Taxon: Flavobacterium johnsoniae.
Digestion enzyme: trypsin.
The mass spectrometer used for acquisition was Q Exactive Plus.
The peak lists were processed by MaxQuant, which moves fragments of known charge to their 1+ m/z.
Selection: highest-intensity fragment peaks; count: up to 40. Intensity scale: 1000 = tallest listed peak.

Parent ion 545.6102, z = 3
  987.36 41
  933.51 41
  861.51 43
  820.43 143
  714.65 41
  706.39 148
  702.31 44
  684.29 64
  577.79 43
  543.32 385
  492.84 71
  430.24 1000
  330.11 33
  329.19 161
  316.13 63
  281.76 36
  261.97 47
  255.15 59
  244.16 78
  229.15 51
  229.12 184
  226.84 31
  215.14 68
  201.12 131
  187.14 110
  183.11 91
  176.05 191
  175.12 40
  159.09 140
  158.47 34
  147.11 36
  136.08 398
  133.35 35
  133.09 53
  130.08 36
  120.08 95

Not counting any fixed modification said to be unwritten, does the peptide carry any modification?
None to report.

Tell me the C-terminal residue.
Arginine, written R.

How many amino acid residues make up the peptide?
14 residues long.

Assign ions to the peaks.
136.08 Y immonium, 159.09 W immonium, 175.12 y1, 187.14 internal IT-CO, 201.12 a2, 215.14 internal IT, 229.12 b2, 255.15 y2-NH3, 316.13 internal WE, 329.19 y3, 430.24 y4, 543.32 y5, 684.29 b6-H2O, 702.31 b6, 706.39 y6, 820.43 y7, 933.51 y8

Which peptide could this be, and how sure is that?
{"LDGTWELNYITGPR": "near certain, 99%"}

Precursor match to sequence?
The m/z calculates to 545.6106, so the error is -0.8 ppm.

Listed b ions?
b2 and b6.

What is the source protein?
Heat shock protein HslJ (SAMN05444388_102316, A0A1M5IZ63), residues 32 to 45.